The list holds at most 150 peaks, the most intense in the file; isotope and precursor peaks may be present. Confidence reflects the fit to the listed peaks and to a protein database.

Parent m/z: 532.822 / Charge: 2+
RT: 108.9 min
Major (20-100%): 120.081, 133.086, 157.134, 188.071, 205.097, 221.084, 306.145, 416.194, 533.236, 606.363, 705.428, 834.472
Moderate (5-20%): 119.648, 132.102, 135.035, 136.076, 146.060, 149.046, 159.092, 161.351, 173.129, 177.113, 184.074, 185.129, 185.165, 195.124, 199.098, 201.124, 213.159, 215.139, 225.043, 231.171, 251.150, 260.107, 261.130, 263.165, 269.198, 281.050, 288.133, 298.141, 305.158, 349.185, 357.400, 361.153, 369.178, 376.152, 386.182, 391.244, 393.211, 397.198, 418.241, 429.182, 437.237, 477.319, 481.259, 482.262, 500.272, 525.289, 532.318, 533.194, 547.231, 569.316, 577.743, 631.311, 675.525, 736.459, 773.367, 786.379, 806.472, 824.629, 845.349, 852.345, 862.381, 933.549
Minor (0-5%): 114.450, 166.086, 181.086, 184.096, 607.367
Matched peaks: 132.102 is y1 | 231.171 is y2 | 251.150 is b2 | 477.319 is b4 | 606.363 is b5 | 705.428 is b6 | 834.472 is b7 | 933.549 is b8 | 213.159 is y2-H2O | 607.367 is b5 M+1
Top candidate: HLLLEVEVI (prob. 99%)
Modified residues: none; Elemental formula: C50H85N11O14; Monoisotopic mass: 1063.6277 Da; Intensity explained: 19%; Cleavages seen: 6 of 8; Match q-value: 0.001; Protein: Multifunctional methyltransferase subunit TRM112-like protein (TRMT112, Q9UI30); Taxon: Homo sapiens; Order not shown by the fragments: H1-L2

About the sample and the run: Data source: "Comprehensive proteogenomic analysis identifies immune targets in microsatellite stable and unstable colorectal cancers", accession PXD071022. In terms of species, the sample is from Homo sapiens. Experimental condition: material: primary tumor tissue (colon); clinical group: gastrointestinal stromal tumor; extract: HLA class I peptides (W6/32 immunoprecipitation). A protease was not used on the sample before the peptides were measured. Acquisition was done on Orbitrap Ascend.